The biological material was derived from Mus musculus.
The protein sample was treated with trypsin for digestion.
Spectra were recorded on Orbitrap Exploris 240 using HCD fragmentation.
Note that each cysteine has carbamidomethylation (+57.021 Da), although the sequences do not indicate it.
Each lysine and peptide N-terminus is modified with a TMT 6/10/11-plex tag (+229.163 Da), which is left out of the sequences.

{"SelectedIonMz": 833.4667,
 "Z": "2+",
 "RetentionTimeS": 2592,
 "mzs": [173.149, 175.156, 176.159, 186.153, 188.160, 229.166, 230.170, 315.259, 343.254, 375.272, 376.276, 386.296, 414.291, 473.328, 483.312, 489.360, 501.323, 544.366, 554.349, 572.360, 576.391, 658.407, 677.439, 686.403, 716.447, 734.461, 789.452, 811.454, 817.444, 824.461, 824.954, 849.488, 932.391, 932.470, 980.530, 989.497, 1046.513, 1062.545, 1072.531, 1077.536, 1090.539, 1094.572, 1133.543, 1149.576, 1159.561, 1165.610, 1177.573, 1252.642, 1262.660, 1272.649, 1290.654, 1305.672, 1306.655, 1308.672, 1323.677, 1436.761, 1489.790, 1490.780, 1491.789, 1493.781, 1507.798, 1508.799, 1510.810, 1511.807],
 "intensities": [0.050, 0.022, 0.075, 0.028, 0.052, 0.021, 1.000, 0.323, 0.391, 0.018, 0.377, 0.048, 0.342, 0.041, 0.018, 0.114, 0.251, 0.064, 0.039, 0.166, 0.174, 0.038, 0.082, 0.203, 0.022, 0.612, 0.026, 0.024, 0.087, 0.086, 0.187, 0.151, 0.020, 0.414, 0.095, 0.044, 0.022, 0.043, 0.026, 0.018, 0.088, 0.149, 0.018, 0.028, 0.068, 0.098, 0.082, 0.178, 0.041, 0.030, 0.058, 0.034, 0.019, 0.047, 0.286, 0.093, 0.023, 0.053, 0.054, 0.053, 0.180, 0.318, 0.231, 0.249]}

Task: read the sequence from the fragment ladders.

The precursor appears at m/z 833.4667 with charge 2+; its neutral mass is 1664.919 Da.

The y series goes from the C-terminus, and its starting value is water plus a proton (19.018):
y1 376.276: +357.258 = K(+229.16)
y2 489.360: +113.084 = L/I
y3 576.391: +87.031 = S
y4 677.439: +101.048 = T
y5 734.461: +57.022 = G
y6 849.488: +115.027 = D
y7 980.530: +131.042 = M
y8 1094.572: +114.042 = N
y9 1165.610: +71.038 = A
y10 1252.642: +87.032 = S
y11 1323.677: +71.035 = A
Whole peptide (MH+) minus the last y ion: 342.25 = L/I with the terminal +229.16

The b series is read from the N-terminus and starts from a proton (1.007):
b1 343.254: +342.247 = L/I with the terminal +229.16
b2 414.291: +71.037 = A
b3 501.323: +87.032 = S
b4 572.360: +71.037 = A
b5 686.403: +114.043 = N
b6 817.444: +131.041 = M
b7 932.470: +115.026 = D
b8 989.497: +57.027 = G
b9 1090.539: +101.042 = T
b10 1177.573: +87.034 = S
b11 1290.654: +113.081 = L/I
MH+ minus water minus the last b ion: 357.26 = K(+229.16)

IASANMDGTSLK, calculated mass 1664.917 Da, is the peptide that was matched. These steps cannot tell L from I.

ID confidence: 0.99
Annotation:
- 230.170: tag ion
- 315.259: a1
- 343.254: b1
- 376.276: y1
- 386.296: a2
- 414.291: b2
- 473.328: a3
- 483.312: b3-H2O
- 489.360: y2
- 501.323: b3
- 544.366: a4
- 554.349: b4-H2O
- 572.360: b4
- 576.391: y3
- 658.407: a5
- 677.439: y4
- 686.403: b5
- 716.447: y5-H2O
- 734.461: y5
- 789.452: a6
- 817.444: b6
- 824.461: parent-H2O 2+
- 824.954: parent-NH3 2+
- 849.488: y6
- 932.470: b7
- 980.530: y7
- 989.497: b8
- 1062.545: a9
- 1072.531: b9-H2O
- 1077.536: y8-NH3
- 1090.539: b9
- 1094.572: y8
- 1149.576: a10
- 1159.561: b10-H2O
- 1165.610: y9
- 1177.573: b10
- 1252.642: y10
- 1262.660: a11
- 1272.649: b11-H2O
- 1290.654: b11
- 1305.672: y11-H2O
- 1306.655: y11-NH3
- 1323.677: y11